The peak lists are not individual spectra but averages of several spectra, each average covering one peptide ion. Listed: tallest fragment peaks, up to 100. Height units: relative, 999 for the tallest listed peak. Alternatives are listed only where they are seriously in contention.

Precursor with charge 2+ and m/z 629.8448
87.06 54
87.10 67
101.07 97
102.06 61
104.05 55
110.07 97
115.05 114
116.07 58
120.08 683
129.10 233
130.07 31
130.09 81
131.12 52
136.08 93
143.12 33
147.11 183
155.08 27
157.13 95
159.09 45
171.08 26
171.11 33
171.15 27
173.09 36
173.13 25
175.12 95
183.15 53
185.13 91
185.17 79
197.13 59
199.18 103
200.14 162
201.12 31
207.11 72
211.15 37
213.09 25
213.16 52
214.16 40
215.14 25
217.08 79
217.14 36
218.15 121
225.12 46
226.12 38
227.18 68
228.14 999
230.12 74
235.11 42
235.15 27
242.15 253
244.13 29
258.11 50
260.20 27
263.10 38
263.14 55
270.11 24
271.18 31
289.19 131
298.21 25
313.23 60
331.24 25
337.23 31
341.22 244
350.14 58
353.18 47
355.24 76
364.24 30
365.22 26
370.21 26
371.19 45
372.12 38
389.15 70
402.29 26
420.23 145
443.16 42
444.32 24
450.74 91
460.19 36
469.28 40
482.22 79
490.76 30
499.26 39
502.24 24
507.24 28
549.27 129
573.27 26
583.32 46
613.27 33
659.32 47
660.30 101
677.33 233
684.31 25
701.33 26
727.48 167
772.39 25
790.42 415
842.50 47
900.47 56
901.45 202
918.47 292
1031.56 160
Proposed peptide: (carb)-ALLQIQEMAAK
Estimated probability: 0.99
Other candidates: none found
Mods: carbamylation on the N-terminus; Formula: C54H95N15O17S; Monoisotopic mass: 1257.6751 Da; Explained intensity: 62%; Bonds covered: 10 of 10; Protein match: PFL-like enzyme TdcE (tdcE, P42632); Protein's organism: Escherichia coli; Order not fixed by the main ion series: none
Peak identities: 228.14 -> b2; 790.42 -> y7; 918.47 -> y8; 242.15 -> int(LQ); 341.22 -> b3; 129.10 -> y1-H2O; 677.33 -> y6; 901.45 -> y8-NH3; 147.11 -> y1; 200.14 -> a2; 1031.56 -> y9; 420.23 -> y4; 289.19 -> y3; 549.27 -> y5; 218.15 -> y2; 115.05 -> b1; 199.18 -> int(LL-CO); 660.30 -> y6-NH3; 101.07 -> imm. Q; 450.74 -> y8-H2O++; 130.09 -> y1-NH3; 355.24 -> int(LLQ); 230.12 -> int(QE-CO); 389.15 -> int(QEM); 227.18 -> int(LL); 102.06 -> imm. E; 313.23 -> a3; 900.47 -> y8-H2O; 104.05 -> imm. M; 87.06 -> a1; 258.11 -> int(QE); 659.32 -> y6-H2O; 353.18 -> int(IQE-H2O); 371.19 -> int(IQE); 469.28 -> b4; 214.16 -> int(LQ-CO); 499.26 -> int(QIQE); 460.19 -> int(QEMA); 201.12 -> y2-NH3; 271.18 -> y3-H2O; 370.21 -> int(QIQ); 502.24 -> int(IQEM)

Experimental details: Organism of origin: Escherichia coli. Fragmentation | HCD.